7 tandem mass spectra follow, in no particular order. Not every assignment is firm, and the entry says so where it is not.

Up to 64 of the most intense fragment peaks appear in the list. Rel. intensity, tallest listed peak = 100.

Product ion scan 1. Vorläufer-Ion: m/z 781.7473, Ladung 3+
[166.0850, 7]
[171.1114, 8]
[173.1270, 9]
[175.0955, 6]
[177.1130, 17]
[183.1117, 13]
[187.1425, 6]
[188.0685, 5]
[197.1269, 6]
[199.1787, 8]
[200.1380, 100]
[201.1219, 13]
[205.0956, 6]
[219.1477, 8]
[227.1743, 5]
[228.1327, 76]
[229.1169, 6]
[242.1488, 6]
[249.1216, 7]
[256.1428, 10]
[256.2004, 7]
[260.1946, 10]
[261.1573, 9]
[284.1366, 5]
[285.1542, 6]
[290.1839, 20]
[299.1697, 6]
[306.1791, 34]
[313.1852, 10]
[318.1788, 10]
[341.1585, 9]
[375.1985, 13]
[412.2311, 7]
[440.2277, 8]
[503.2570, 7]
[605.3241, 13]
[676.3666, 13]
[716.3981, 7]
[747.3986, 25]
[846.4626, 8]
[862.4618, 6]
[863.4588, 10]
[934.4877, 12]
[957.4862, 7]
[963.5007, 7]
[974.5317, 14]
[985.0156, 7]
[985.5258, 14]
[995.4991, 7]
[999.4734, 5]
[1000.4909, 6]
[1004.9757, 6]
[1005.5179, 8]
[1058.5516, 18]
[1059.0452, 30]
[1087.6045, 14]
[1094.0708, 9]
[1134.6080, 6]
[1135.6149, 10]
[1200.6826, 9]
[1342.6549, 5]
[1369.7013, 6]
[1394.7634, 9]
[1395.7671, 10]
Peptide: none found

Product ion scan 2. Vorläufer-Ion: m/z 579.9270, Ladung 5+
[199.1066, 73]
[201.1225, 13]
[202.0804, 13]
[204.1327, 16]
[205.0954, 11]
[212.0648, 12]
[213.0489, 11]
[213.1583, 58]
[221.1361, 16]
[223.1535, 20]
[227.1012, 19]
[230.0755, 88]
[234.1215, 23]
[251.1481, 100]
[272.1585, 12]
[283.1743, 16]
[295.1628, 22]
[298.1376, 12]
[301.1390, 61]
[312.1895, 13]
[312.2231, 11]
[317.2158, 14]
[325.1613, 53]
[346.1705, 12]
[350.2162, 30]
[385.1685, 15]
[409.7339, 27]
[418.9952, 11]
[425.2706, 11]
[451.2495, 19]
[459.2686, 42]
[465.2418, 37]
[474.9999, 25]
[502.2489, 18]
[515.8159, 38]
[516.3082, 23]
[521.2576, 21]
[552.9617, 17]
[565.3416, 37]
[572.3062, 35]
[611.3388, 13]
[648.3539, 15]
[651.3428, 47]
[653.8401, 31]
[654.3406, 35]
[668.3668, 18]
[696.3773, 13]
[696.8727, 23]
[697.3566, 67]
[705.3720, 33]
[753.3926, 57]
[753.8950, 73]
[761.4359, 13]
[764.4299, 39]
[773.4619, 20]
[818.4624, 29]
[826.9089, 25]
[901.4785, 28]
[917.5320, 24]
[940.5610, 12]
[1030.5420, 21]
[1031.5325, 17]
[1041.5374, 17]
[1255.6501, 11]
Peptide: LHVDPENFRLLGNM(ox)ILIVLATHFSK as its M+2 isotope
Certainty: 55%
Peak assignments:
[199.1066, 73] <unknown>
[201.1225, 13] <unknown>
[202.0804, 13] <unknown>
[204.1327, 16] <unknown>
[205.0954, 11] <unknown>
[212.0648, 12] <unknown>
[213.0489, 11] <unknown>
[213.1583, 58] <unknown>
[221.1361, 16] <unknown>
[223.1535, 20] <a(2)>
[227.1012, 19] <unknown>
[230.0755, 88] <unknown>
[234.1215, 23] <unknown>
[251.1481, 100] <b(2)>
[272.1585, 12] <unknown>
[283.1743, 16] <unknown>
[295.1628, 22] <unknown>
[298.1376, 12] <unknown>
[301.1390, 61] <unknown>
[312.1895, 13] <unknown>
[312.2231, 11] <unknown>
[317.2158, 14] <unknown>
[325.1613, 53] <unknown>
[346.1705, 12] <b(6)^2>
[350.2162, 30] <b(3)>
[385.1685, 15] <unknown>
[409.7339, 27] <unknown>
[418.9952, 11] <unknown>
[425.2706, 11] <unknown>
[451.2495, 19] <unknown>
[459.2686, 42] <unknown>
[465.2418, 37] <b(4)>
[474.9999, 25] <unknown>
[502.2489, 18] <unknown>
[515.8159, 38] <unknown>
[516.3082, 23] <unknown>
[521.2576, 21] <unknown>
[552.9617, 17] <unknown>
[565.3416, 37] <unknown>
[572.3062, 35] <unknown>
[611.3388, 13] <unknown>
[648.3539, 15] <unknown>
[651.3428, 47] <unknown>
[653.8401, 31] <unknown>
[654.3406, 35] <unknown>
[668.3668, 18] <unknown>
[696.3773, 13] <b(12)^2>
[696.8727, 23] <b(12)^2+i>
[697.3566, 67] <unknown>
[705.3720, 33] <unknown>
[753.3926, 57] <b(13)^2>
[753.8950, 73] <b(13)^2+i>
[761.4359, 13] <unknown>
[764.4299, 39] <unknown>
[773.4619, 20] <unknown>
[818.4624, 29] <unknown>
[826.9089, 25] <b(14)^2>
[901.4785, 28] <unknown>
[917.5320, 24] <unknown>
[940.5610, 12] <unknown>
[1030.5420, 21] <unknown>
[1031.5325, 17] <unknown>
[1041.5374, 17] <unknown>
[1255.6501, 11] <unknown>

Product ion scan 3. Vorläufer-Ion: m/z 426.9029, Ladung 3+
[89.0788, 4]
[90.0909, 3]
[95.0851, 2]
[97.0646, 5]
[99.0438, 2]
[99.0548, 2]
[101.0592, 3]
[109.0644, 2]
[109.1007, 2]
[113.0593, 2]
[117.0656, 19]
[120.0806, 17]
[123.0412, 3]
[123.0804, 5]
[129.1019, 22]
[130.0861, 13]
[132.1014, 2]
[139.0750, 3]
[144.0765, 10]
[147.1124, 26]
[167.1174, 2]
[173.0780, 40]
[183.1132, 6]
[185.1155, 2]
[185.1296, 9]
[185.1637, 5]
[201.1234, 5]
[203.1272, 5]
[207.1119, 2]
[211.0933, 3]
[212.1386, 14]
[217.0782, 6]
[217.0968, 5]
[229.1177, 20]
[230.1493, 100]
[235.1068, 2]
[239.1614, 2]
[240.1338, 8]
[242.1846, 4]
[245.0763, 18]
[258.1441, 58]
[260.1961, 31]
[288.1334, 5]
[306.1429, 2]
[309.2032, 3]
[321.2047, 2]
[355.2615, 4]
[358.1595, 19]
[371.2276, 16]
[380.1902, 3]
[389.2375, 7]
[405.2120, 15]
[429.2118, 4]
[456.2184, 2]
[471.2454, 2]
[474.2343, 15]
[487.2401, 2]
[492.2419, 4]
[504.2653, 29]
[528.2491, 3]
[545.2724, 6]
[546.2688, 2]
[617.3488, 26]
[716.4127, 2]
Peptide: (cam)-SIFSAVLDELK
Certainty: 75%
Peak assignments:
[89.0788, 4] <unknown>
[90.0909, 3] <unknown>
[95.0851, 2] <unknown>
[97.0646, 5] <unknown>
[99.0438, 2] <unknown>
[99.0548, 2] <unknown>
[101.0592, 3] <unknown>
[109.0644, 2] <unknown>
[109.1007, 2] <unknown>
[113.0593, 2] <unknown>
[117.0656, 19] <a(1)>
[120.0806, 17] <Imm-F>
[123.0412, 3] <unknown>
[123.0804, 5] <unknown>
[129.1019, 22] <y(1)-H2O>
[130.0861, 13] <y(1)-NH3>
[132.1014, 2] <unknown>
[139.0750, 3] <unknown>
[144.0765, 10] <unknown>
[147.1124, 26] <y(1)>
[167.1174, 2] <unknown>
[173.0780, 40] <unknown>
[183.1132, 6] <unknown>
[185.1155, 2] <unknown>
[185.1296, 9] <unknown>
[185.1637, 5] <unknown>
[201.1234, 5] <LD-CO internal>
[203.1272, 5] <unknown>
[207.1119, 2] <FS-CO internal>
[211.0933, 3] <unknown>
[212.1386, 14] <unknown>
[217.0782, 6] <unknown>
[217.0968, 5] <FS-H2O internal>
[229.1177, 20] <LD internal>
[230.1493, 100] <a(2)>
[235.1068, 2] <FS internal>
[239.1614, 2] <unknown>
[240.1338, 8] <b(2)-H2O>
[242.1846, 4] <y(2)-H2O>
[245.0763, 18] <DE internal>
[258.1441, 58] <b(2)>
[260.1961, 31] <y(2)>
[288.1334, 5] <FSA-H2O internal>
[306.1429, 2] <FSA internal>
[309.2032, 3] <unknown>
[321.2047, 2] <unknown>
[355.2615, 4] <unknown>
[358.1595, 19] <LDE internal>
[371.2276, 16] <y(3)-H2O>
[380.1902, 3] <unknown>
[389.2375, 7] <y(3)>
[405.2120, 15] <b(3)>
[429.2118, 4] <unknown>
[456.2184, 2] <unknown>
[471.2454, 2] <LDEL internal>
[474.2343, 15] <b(4)-H2O>
[487.2401, 2] <y(4)-NH3>
[492.2419, 4] <b(4)>
[504.2653, 29] <y(4)>
[528.2491, 3] <unknown>
[545.2724, 6] <b(5)-H2O>
[546.2688, 2] <unknown>
[617.3488, 26] <y(5)>
[716.4127, 2] <y(6)>

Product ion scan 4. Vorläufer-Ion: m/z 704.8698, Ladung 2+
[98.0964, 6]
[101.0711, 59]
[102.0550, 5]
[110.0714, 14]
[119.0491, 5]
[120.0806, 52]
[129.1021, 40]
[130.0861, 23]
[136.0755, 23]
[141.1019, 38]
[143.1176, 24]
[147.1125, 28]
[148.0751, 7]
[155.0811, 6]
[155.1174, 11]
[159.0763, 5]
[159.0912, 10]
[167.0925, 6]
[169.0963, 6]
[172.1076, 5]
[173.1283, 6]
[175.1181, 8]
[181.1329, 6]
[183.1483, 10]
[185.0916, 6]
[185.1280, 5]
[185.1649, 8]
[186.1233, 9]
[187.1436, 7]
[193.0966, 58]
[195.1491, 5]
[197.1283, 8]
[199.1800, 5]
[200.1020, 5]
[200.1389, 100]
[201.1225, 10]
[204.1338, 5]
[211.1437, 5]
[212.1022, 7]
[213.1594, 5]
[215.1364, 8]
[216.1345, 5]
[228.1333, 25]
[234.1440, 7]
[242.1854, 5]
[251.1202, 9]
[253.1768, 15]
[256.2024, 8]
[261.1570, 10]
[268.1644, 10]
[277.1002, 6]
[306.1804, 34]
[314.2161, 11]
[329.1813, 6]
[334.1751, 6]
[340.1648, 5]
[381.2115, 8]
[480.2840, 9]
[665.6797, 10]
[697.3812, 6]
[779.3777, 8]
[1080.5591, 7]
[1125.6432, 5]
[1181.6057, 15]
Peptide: (cam)-AVTGTDVDIVFSK
Certainty: 70%
Peak assignments:
[98.0964, 6] <unknown>
[101.0711, 59] <a(1)>
[102.0550, 5] <unknown>
[110.0714, 14] <unknown>
[119.0491, 5] <unknown>
[120.0806, 52] <Imm-F>
[129.1021, 40] <y(1)-H2O>
[130.0861, 23] <y(1)-NH3>
[136.0755, 23] <unknown>
[141.1019, 38] <unknown>
[143.1176, 24] <unknown>
[147.1125, 28] <y(1)>
[148.0751, 7] <unknown>
[155.0811, 6] <unknown>
[155.1174, 11] <unknown>
[159.0763, 5] <unknown>
[159.0912, 10] <unknown>
[167.0925, 6] <unknown>
[169.0963, 6] <unknown>
[172.1076, 5] <unknown>
[173.1283, 6] <unknown>
[175.1181, 8] <unknown>
[181.1329, 6] <unknown>
[183.1483, 10] <unknown>
[185.0916, 6] <unknown>
[185.1280, 5] <unknown>
[185.1649, 8] <unknown>
[186.1233, 9] <unknown>
[187.1436, 7] <unknown>
[193.0966, 58] <unknown>
[195.1491, 5] <unknown>
[197.1283, 8] <unknown>
[199.1800, 5] <unknown>
[200.1020, 5] <unknown>
[200.1389, 100] <a(2)>
[201.1225, 10] <unknown>
[204.1338, 5] <unknown>
[211.1437, 5] <unknown>
[212.1022, 7] <unknown>
[213.1594, 5] <unknown>
[215.1364, 8] <unknown>
[216.1345, 5] <y(2)-H2O>
[228.1333, 25] <b(2)>
[234.1440, 7] <y(2)>
[242.1854, 5] <unknown>
[251.1202, 9] <unknown>
[253.1768, 15] <unknown>
[256.2024, 8] <unknown>
[261.1570, 10] <unknown>
[268.1644, 10] <unknown>
[277.1002, 6] <unknown>
[306.1804, 34] <unknown>
[314.2161, 11] <unknown>
[329.1813, 6] <b(3)>
[334.1751, 6] <VFS internal>
[340.1648, 5] <unknown>
[381.2115, 8] <y(3)>
[480.2840, 9] <y(4)>
[665.6797, 10] <unknown>
[697.3812, 6] <unknown>
[779.3777, 8] <unknown>
[1080.5591, 7] <y(10)>
[1125.6432, 5] <unknown>
[1181.6057, 15] <y(11)>

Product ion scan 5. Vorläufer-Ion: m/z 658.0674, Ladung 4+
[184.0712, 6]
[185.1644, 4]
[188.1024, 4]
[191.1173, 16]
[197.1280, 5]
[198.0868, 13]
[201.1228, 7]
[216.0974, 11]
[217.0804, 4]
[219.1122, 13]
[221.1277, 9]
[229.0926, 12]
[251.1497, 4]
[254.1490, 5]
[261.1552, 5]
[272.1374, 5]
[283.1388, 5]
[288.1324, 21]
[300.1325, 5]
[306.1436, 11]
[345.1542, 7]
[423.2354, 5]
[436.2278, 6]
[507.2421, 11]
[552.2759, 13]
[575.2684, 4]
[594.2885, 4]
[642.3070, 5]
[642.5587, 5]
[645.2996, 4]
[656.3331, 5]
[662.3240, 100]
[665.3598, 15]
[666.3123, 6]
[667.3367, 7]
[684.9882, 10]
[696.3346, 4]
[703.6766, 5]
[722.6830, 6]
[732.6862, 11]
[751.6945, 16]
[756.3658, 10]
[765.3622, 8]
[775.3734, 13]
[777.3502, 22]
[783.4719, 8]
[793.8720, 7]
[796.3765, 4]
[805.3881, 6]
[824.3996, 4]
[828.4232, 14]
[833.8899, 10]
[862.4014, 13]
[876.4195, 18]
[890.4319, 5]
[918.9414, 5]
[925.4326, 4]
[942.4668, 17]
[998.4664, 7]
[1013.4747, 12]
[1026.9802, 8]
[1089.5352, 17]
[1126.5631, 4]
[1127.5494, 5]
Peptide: (cam)-GTFASLSELHC(cam)DKLHVDPENFR
Certainty: 60%
Next best: GTFASLSELH(cam)C(cam)DKLHVDPENFR - 10%
Peak assignments under the best match:
[184.0712, 6] <unknown>
[185.1644, 4] <unknown>
[188.1024, 4] <a(2)>
[191.1173, 16] <FA-CO internal>
[197.1280, 5] <unknown>
[198.0868, 13] <b(2)-H2O>
[201.1228, 7] <SL internal>
[216.0974, 11] <b(2)>
[217.0804, 4] <SE internal>
[219.1122, 13] <FA internal>
[221.1277, 9] <unknown>
[229.0926, 12] <unknown>
[251.1497, 4] <LH internal>
[254.1490, 5] <unknown>
[261.1552, 5] <unknown>
[272.1374, 5] <unknown>
[283.1388, 5] <y(4)^2>
[288.1324, 21] <FAS-H2O internal>
[300.1325, 5] <unknown>
[306.1436, 11] <FAS internal>
[345.1542, 7] <b(3)-H2O>
[423.2354, 5] <unknown>
[436.2278, 6] <y(3)>
[507.2421, 11] <y(8)^2>
[552.2759, 13] <unknown>
[575.2684, 4] <unknown>
[594.2885, 4] <unknown>
[642.3070, 5] <unknown>
[642.5587, 5] <unknown>
[645.2996, 4] <y(5)-NH3>
[656.3331, 5] <unknown>
[662.3240, 100] <y(5)>
[665.3598, 15] <unknown>
[666.3123, 6] <unknown>
[667.3367, 7] <unknown>
[684.9882, 10] <unknown>
[696.3346, 4] <unknown>
[703.6766, 5] <y(17)^3>
[722.6830, 6] <unknown>
[732.6862, 11] <y(18)^3>
[751.6945, 16] <unknown>
[756.3658, 10] <y(19)^3>
[765.3622, 8] <y(12)^2>
[775.3734, 13] <unknown>
[777.3502, 22] <y(6)>
[783.4719, 8] <unknown>
[793.8720, 7] <unknown>
[796.3765, 4] <unknown>
[805.3881, 6] <y(20)^3>
[824.3996, 4] <unknown>
[828.4232, 14] <unknown>
[833.8899, 10] <y(13)^2>
[862.4014, 13] <unknown>
[876.4195, 18] <y(7)>
[890.4319, 5] <y(14)^2>
[918.9414, 5] <unknown>
[925.4326, 4] <unknown>
[942.4668, 17] <unknown>
[998.4664, 7] <y(16)^2>
[1013.4747, 12] <y(8)>
[1026.9802, 8] <unknown>
[1089.5352, 17] <unknown>
[1126.5631, 4] <y(9)>
[1127.5494, 5] <unknown>

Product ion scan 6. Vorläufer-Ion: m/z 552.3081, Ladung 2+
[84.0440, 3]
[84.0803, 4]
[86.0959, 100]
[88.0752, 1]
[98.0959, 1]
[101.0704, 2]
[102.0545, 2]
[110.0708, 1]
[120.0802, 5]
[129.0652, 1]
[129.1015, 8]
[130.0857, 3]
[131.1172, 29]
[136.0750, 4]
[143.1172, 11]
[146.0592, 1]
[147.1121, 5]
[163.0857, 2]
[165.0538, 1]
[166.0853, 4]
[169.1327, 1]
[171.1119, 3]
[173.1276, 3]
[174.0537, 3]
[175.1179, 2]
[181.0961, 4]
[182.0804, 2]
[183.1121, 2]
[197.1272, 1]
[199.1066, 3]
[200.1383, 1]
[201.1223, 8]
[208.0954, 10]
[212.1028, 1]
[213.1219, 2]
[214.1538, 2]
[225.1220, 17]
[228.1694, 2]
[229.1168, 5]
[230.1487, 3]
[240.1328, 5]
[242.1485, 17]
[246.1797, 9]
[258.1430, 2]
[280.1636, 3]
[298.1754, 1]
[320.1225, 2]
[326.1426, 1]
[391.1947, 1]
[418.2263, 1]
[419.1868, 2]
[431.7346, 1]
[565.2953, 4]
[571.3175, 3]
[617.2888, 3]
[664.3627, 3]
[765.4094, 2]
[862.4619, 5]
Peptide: IQPTVFGDVK
Certainty: 99%
Calculated monoisotopic mass: 1102.6023 Da
Order not fixed by the main ion series: I1-Q2, G7-D8
Peak assignments:
[84.0440, 3] <Imm-Q-NH3>
[84.0803, 4] <Imm-K-NH3>
[86.0959, 100] <Imm-L/I>
[88.0752, 1] <unknown>
[98.0959, 1] <unknown>
[101.0704, 2] <Imm-Q>
[102.0545, 2] <unknown>
[110.0708, 1] <unknown>
[120.0802, 5] <Imm-F>
[129.0652, 1] <unknown>
[129.1015, 8] <y(1)-H2O>
[130.0857, 3] <y(1)-NH3>
[131.1172, 29] <unknown>
[136.0750, 4] <unknown>
[143.1172, 11] <unknown>
[146.0592, 1] <unknown>
[147.1121, 5] <y(1)>
[163.0857, 2] <unknown>
[165.0538, 1] <unknown>
[166.0853, 4] <unknown>
[169.1327, 1] <unknown>
[171.1119, 3] <PT-CO internal>
[173.1276, 3] <TV-CO internal>
[174.0537, 3] <unknown>
[175.1179, 2] <unknown>
[181.0961, 4] <PT-H2O internal>
[182.0804, 2] <unknown>
[183.1121, 2] <TV-H2O internal>
[197.1272, 1] <unknown>
[199.1066, 3] <PT internal>
[200.1383, 1] <unknown>
[201.1223, 8] <TV internal>
[208.0954, 10] <unknown>
[212.1028, 1] <unknown>
[213.1219, 2] <unknown>
[214.1538, 2] <a(2)>
[225.1220, 17] <b(2)-NH3>
[228.1694, 2] <y(2)-H2O>
[229.1168, 5] <unknown>
[230.1487, 3] <unknown>
[240.1328, 5] <unknown>
[242.1485, 17] <b(2)>
[246.1797, 9] <y(2)>
[258.1430, 2] <unknown>
[280.1636, 3] <PTV-H2O internal>
[298.1754, 1] <PTV internal>
[320.1225, 2] <FGD internal>
[326.1426, 1] <unknown>
[391.1947, 1] <unknown>
[418.2263, 1] <y(4)>
[419.1868, 2] <VFGD internal>
[431.7346, 1] <y(8)^2>
[565.2953, 4] <y(5)>
[571.3175, 3] <unknown>
[617.2888, 3] <PTVFGD internal>
[664.3627, 3] <y(6)>
[765.4094, 2] <y(7)>
[862.4619, 5] <y(8)>

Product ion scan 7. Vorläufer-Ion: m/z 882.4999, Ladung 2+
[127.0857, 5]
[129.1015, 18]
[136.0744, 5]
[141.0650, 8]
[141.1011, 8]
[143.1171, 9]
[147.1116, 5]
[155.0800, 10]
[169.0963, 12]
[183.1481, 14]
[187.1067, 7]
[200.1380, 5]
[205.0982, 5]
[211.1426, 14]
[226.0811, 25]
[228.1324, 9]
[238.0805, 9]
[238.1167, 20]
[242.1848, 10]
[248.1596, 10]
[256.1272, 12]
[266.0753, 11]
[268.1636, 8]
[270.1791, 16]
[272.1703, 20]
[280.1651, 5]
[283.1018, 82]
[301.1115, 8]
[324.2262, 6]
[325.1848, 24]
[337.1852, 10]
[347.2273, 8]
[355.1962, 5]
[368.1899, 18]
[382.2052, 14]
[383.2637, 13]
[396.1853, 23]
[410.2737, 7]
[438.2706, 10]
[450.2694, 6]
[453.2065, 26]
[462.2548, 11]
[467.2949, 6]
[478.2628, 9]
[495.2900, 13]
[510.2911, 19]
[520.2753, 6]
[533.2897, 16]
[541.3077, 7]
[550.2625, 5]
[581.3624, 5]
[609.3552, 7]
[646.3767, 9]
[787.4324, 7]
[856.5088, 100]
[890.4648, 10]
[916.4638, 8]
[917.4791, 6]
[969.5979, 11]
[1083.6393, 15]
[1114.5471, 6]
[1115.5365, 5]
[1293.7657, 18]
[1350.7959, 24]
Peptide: E(cam)GGLGPLNIPLLADVTK
Certainty: 40%
Next best: (cam)-EGGLGPLNIPLLADVTK - 5%
Peak assignments under the best match:
[127.0857, 5] <GP-CO internal>
[129.1015, 18] <y(1)-H2O>
[136.0744, 5] <unknown>
[141.0650, 8] <unknown>
[141.1011, 8] <unknown>
[143.1171, 9] <unknown>
[147.1116, 5] <y(1)>
[155.0800, 10] <GP internal>
[169.0963, 12] <unknown>
[183.1481, 14] <PL-CO internal>
[187.1067, 7] <unknown>
[200.1380, 5] <LN-CO internal>
[205.0982, 5] <unknown>
[211.1426, 14] <PL internal>
[226.0811, 25] <b(2)-H2O>
[228.1324, 9] <LN internal>
[238.0805, 9] <unknown>
[238.1167, 20] <unknown>
[242.1848, 10] <unknown>
[248.1596, 10] <y(2)>
[256.1272, 12] <unknown>
[266.0753, 11] <unknown>
[268.1636, 8] <LGP internal>
[270.1791, 16] <unknown>
[272.1703, 20] <unknown>
[280.1651, 5] <unknown>
[283.1018, 82] <b(3)-H2O>
[301.1115, 8] <b(3)>
[324.2262, 6] <IPL internal>
[325.1848, 24] <PLN internal>
[337.1852, 10] <unknown>
[347.2273, 8] <y(3)>
[355.1962, 5] <unknown>
[368.1899, 18] <unknown>
[382.2052, 14] <GPLN internal>
[383.2637, 13] <unknown>
[396.1853, 23] <b(4)-H2O>
[410.2737, 7] <unknown>
[438.2706, 10] <PLNI internal>
[450.2694, 6] <unknown>
[453.2065, 26] <b(5)-H2O>
[462.2548, 11] <y(4)>
[467.2949, 6] <unknown>
[478.2628, 9] <unknown>
[495.2900, 13] <unknown>
[510.2911, 19] <PLLAD internal>
[520.2753, 6] <unknown>
[533.2897, 16] <y(5)>
[541.3077, 7] <unknown>
[550.2625, 5] <b(6)-H2O>
[581.3624, 5] <unknown>
[609.3552, 7] <PLLADV internal>
[646.3767, 9] <y(6)>
[787.4324, 7] <unknown>
[856.5088, 100] <y(8)>
[890.4648, 10] <b(9)-H2O>
[916.4638, 8] <unknown>
[917.4791, 6] <unknown>
[969.5979, 11] <y(9)>
[1083.6393, 15] <y(10)>
[1114.5471, 6] <unknown>
[1115.5365, 5] <unknown>
[1293.7657, 18] <y(12)>
[1350.7959, 24] <y(13)>

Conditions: The sample was digested using trypsin. These are HCD spectra.